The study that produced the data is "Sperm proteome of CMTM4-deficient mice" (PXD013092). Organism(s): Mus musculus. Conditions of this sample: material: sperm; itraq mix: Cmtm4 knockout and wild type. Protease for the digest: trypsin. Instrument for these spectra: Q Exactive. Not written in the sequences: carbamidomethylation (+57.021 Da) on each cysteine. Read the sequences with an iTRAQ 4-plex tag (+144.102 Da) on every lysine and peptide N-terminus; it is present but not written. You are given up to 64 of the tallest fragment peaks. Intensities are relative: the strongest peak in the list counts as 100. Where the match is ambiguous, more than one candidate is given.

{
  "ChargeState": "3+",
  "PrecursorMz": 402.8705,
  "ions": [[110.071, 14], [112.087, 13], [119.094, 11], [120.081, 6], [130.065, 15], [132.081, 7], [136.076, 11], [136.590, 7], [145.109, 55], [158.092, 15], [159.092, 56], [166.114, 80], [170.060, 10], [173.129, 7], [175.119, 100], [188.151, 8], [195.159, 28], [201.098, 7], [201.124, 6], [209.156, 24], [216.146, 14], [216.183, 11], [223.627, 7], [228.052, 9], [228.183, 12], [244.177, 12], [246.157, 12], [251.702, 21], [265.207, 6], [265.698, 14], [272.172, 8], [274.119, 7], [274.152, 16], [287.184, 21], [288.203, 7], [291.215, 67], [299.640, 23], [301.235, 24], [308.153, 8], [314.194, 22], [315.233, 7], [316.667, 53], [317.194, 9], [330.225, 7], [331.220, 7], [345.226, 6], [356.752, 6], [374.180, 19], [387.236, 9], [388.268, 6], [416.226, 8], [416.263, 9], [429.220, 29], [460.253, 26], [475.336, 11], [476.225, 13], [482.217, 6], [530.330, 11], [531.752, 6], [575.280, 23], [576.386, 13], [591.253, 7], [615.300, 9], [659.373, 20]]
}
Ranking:
#1 VTDDWDRR, high
Mods: only the fixed ones | Monoisotopic mass: 1205.5911 Da | Mass error: -1.2 ppm | Share of listed intensity explained: 50% | Backbone bonds with an ion: 7 of 7 | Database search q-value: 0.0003 | Order taken from the database: none
What each peak is: Imm-R-NH3 = 112.087 | cleaved tag = 145.109 | y1-NH3 = 158.092 | Imm-W = 159.092 | y2 2+ = 166.114 | y1 = 175.119 | a1 = 216.183 | y3 2+ = 223.627 | b1 = 244.177 | y4-NH3 2+ = 308.153 | y2-NH3 = 314.194 | y4 2+ = 316.667 | y2 = 331.220 | b2 = 345.226 | y5 2+ = 374.180 | y3-NH3 = 429.220 | b3 = 460.253 | y7 2+ = 482.217 | b4 = 575.280 | y4-NH3 = 615.300